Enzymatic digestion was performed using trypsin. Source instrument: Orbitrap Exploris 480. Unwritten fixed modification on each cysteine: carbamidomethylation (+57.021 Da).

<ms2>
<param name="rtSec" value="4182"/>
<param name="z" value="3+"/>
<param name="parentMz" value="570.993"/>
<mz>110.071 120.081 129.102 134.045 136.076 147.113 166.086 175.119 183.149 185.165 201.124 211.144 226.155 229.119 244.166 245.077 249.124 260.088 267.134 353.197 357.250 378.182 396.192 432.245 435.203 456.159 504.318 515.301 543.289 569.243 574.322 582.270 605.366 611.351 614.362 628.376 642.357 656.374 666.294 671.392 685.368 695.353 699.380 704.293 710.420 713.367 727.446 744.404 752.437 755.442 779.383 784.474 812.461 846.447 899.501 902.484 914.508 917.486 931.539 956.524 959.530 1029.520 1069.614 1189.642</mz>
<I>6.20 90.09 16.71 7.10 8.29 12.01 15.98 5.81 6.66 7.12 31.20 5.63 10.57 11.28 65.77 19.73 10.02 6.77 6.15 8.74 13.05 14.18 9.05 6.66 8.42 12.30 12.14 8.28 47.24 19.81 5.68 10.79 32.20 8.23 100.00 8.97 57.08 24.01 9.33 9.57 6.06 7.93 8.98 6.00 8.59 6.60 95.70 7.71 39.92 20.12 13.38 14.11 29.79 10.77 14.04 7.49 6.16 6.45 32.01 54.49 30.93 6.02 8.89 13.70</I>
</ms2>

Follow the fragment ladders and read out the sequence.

The precursor at m/z 570.993 with charge 3+ has a neutral mass of 1709.957 Da.

y series, reading in from the C-terminus, initial value water plus a proton (19.018):
y1 147.113: +128.095 = K
y2 244.166: +97.053 = P
y3 357.250: +113.084 = L/I
y4 504.318: +147.068 = F
y5 605.366: +101.048 = T
y6 752.437: +147.071 = F
y7 899.501: +147.064 = F
y8 956.524: +57.023 = G
y9 1069.614: +113.090 = L/I
Last y -> MH+ (whole peptide): 641.35 = an unread stretch

b series, read from the N-terminus, starting from a proton (1.007):
b ion 543.289: +542.282 = an unread stretch
b ion 642.357: +99.068 = V
b ion 755.442: +113.085 = L/I
b ion 812.461: +57.019 = G
b ion 959.530: +147.069 = F

These steps get as far as [542.282]VLGFFTFLPK, leaving the gaps open. Read L as L or I.

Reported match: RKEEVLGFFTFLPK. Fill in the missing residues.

542.282: RKEE, 542.281 by calculation
Peptide mass: 1709.950 Da (calculated).

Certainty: 99%
Peak annotations: 120.081 (imm. F), 129.102 (y1-H2O), 147.113 (y1), 183.149 (int(LP-CO)), 201.124 (int(EV-CO)), 211.144 (int(LP)), 226.155 (y2-H2O), 229.119 (int(EV)), 244.166 (y2), 249.124 (int(FT)), 357.250 (y3), 378.182 (int(FFT-H2O)), 396.192 (int(FFT)), 504.318 (y4), 543.289 (b4), 605.366 (y5), 614.362 (a5), 642.357 (b5), 727.446 (a6), 752.437 (y6), 755.442 (b6), 812.461 (b7), 899.501 (y7), 931.539 (a8), 956.524 (y8), 959.530 (b8), 1069.614 (y9), 1189.642 (b10-H2O)